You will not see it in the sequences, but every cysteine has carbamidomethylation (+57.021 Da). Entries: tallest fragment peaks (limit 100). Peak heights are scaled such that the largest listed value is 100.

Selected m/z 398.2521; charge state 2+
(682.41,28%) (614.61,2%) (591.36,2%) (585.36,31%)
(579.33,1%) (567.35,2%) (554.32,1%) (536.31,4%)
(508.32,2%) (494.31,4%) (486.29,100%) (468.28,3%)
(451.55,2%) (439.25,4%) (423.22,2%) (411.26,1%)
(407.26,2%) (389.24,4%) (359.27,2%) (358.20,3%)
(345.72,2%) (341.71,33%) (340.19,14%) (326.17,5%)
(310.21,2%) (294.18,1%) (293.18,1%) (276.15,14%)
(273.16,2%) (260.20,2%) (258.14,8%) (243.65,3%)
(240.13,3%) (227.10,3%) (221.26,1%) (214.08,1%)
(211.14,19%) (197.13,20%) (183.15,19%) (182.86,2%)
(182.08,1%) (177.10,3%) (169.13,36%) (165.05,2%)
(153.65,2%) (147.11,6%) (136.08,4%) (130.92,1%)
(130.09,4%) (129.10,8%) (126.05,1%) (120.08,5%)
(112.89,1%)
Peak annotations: y1 (147.11) | y2 (260.20) | y3 (389.24) | y4 (486.29) | y4^2 (243.65) | y5 (585.36) | y5^2 (293.18) | y6 (682.41) | y6^2 (341.71) | b2 (211.14) | b3 (310.21) | b4 (407.26) | b5 (536.31) | y1-H2O (129.10) | y1-NH3 (130.09) | y4-H2O (468.28) | y5-H2O (567.35) | a2 (183.15) | a5 (508.32) | internal-PV-CO (169.13) | internal-PV (197.13) | internal-PE (227.10) | internal-PVP (294.18) | internal-VPE (326.17) | internal-PEL (340.19) | internal-PVPE (423.22) | internal-VPEL (439.25)
Likeliest peptide: LPVPELK
Probability correct: 0.99
PTMs: none
Chemical formula: C38H66N8O10
Precursor mass error: -0.7 ppm
Explained intensity: 83%
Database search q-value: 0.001
From protein: Carnitine O-acetyltransferase, mitochondrial (CAT2, P32796)
Residues: 77-83
Organism: Saccharomyces cerevisiae
Precursor neutral mass: 794.490 Da

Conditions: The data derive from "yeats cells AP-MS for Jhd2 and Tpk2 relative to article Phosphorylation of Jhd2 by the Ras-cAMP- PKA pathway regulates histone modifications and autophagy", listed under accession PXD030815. Organism(s): Saccharomyces cerevisiae. The sample was digested using trypsin. Fragmentation was carried out by HCD, with Q Exactive HF as the instrument.